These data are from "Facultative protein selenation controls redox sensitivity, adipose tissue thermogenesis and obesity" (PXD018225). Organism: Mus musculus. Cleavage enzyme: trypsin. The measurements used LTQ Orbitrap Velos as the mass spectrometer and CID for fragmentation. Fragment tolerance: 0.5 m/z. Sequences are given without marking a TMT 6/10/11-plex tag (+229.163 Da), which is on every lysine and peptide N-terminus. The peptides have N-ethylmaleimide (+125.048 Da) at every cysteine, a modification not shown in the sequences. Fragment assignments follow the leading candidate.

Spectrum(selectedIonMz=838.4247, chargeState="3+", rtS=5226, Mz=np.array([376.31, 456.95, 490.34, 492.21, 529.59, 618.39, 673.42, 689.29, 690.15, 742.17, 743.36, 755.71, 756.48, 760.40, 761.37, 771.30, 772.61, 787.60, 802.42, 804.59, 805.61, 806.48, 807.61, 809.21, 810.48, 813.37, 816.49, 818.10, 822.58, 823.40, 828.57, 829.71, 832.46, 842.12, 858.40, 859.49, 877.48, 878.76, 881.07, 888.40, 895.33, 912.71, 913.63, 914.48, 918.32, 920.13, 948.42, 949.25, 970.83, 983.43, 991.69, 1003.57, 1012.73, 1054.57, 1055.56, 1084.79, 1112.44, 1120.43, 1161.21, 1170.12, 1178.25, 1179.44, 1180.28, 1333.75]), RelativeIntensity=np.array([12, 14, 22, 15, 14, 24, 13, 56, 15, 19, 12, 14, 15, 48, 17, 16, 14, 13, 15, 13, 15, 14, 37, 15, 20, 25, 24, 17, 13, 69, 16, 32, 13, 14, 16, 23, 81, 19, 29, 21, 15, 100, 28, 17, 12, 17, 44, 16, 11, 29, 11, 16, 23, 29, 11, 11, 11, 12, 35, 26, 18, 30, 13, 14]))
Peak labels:
y4: 490.34
y5 +Q: 618.39
y6 +A: 689.29
y7 +A: 760.40
y9 +GA: 888.40
b9: 983.43
b10 +A: 1054.57
b16^2+: 877.48
b18^2+ +AA: 948.42
b19^2+ +Q: 1012.73
b21^2+ +DT: 1120.43
b22^2+ +V: 1170.12
b14-H2O^2+: 804.59
b22-H2O^2+: 1161.21
b7 or b14^2+: 813.37
b15^2+ or y16-H2O^2+: 842.12
b17^2+ or b8: 912.71
y10 or b19-H2O^2+: 1003.57
prec-H2O^3+: 832.46
y6 13C: 690.15
y7 13C: 761.37
b10 13C: 1055.56
Candidates:
- LAAEGAAVAACDLDGAAAQDTVR, 99%
Molecular formula: C102[13C]4H174N29[15N]O38S | Mass error: +3.7 ppm | Intensity explained: 47% | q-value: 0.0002 | From protein: (3R)-3-hydroxyacyl-CoA dehydrogenase (Hsd17b8, P50171) | Precursor neutral mass: 2512.252 Da